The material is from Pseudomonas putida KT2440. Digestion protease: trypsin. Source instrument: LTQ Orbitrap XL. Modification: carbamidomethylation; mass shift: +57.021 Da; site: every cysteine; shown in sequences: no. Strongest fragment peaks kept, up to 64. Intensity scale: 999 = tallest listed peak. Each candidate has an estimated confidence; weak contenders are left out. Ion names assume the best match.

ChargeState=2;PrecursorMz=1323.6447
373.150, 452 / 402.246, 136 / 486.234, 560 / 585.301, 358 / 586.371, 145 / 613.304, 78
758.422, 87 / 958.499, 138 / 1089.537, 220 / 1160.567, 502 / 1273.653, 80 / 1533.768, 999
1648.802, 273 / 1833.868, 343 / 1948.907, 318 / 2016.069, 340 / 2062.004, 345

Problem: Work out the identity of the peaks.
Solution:
402.246 y3 +LNR
586.371 y5 +AI
758.422 y7 +GD
958.499 y9 +AE
1089.537 y10 +M
1160.567 y11 +A
1273.653 y12 +I
1533.768 y14 +PY
1648.802 y15 +D
1833.868 y17 +GQ
1948.907 y18 +D
2062.004 y19 +L
373.150 b3 +ADW
486.234 b4 +L
585.301 b5 +V

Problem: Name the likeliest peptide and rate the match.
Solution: ADWLVLDGQDPYIAMAEGDAILNR (very strong, 99%)

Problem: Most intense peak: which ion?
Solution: That peak, m/z 1533.768, is y14: the last 14 residues (PYIAMAEGDAILNR), charge 1+.

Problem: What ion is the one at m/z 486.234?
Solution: m/z 486.234 is labelled b4, which refers to the first 4 residues (ADWL), charge 1+.

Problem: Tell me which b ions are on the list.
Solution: b3, b4 and b5.

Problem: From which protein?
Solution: Formimidoylglutamate deiminase (hutF, Q88CZ3), residues 386 to 409.